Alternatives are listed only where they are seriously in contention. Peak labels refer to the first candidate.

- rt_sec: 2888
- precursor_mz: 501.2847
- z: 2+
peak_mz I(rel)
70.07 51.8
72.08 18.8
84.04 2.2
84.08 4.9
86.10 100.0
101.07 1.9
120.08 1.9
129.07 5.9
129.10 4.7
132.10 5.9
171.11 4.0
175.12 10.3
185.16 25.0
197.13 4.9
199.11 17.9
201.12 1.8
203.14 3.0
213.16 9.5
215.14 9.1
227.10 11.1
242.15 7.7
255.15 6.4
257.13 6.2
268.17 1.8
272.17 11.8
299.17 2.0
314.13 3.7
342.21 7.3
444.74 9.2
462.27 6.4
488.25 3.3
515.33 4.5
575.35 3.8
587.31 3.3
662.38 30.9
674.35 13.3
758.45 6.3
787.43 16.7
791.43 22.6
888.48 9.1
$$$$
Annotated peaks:
175.12	y(1)
462.27	y(4)
575.35	y(5)
662.38	y(6)
791.43	y(7)
888.48	y(8)
444.74	y(8)^2+
199.11	int(PE-28)
201.12	int(SL)
227.10	int(PE)
314.13	int(PES)
70.07	imm. P
84.04	imm. E-18
86.10	imm. L/I
Proposed sequence: IPESLSSLR
Reliability: confident, 99%
Molecular formula: C43H76N12O15 | Monoisotopic mass: 1000.5553 Da | Precursor mass error: -0.5 ppm | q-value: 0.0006 | Order taken from the database: S6-L8

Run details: Taxonomy: Arabidopsis thaliana. The sample: strain: Col-0; material: roots; treatment: naphthyl acetic acid; dose: 5 µM; time: 3 days after treatment (17 days growth); medium: 0.3x Murashige and Skoog, 1% sucrose, liquid; extract: anti-GFP co-immunoprecipitation of crosslinked microsomes. The protease used was trypsin. The mass spectrometer used for acquisition was Q Exactive.